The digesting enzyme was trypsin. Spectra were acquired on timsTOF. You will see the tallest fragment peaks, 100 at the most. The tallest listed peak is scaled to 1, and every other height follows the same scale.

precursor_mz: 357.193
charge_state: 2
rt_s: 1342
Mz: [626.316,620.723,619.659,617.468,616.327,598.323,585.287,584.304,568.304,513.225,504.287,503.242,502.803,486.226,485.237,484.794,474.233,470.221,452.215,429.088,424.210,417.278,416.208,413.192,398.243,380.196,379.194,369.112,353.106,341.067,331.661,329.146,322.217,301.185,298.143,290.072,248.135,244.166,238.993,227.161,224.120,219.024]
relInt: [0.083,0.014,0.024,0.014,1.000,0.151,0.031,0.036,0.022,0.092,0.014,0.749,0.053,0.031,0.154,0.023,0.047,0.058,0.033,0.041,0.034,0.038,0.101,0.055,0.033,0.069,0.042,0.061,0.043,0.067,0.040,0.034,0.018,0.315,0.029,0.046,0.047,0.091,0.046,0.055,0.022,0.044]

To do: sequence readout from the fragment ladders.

The precursor sits at m/z 357.193 with charge 2+, so the neutral mass is 712.371 Da.

The y series goes from the C-terminus, and its starting value is water plus a proton (19.018):
y2 244.166: +225.148 = a gap that fits K + P (order open)
y3 301.185: +57.019 = G
y4 416.208: +115.023 = D
y5 503.242: +87.034 = S
y6 616.327: +113.085 = L/I
Whole peptide (MH+) minus the last y ion: 97.05 = P

Partial sequence: PLSDG[225.148]. L = Leu or Ile.

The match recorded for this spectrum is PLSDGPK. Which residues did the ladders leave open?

- PK: calculated 225.148, observed 225.148
Calculated mass 712.376 Da; observed 712.371 Da.

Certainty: confident
Peaks accounted for: y6 (616.327), y5 (503.242), y3 (301.185), y5-18 (485.237), y4 (416.208), y2 (244.166), b5 (470.221), b5-18 (452.215)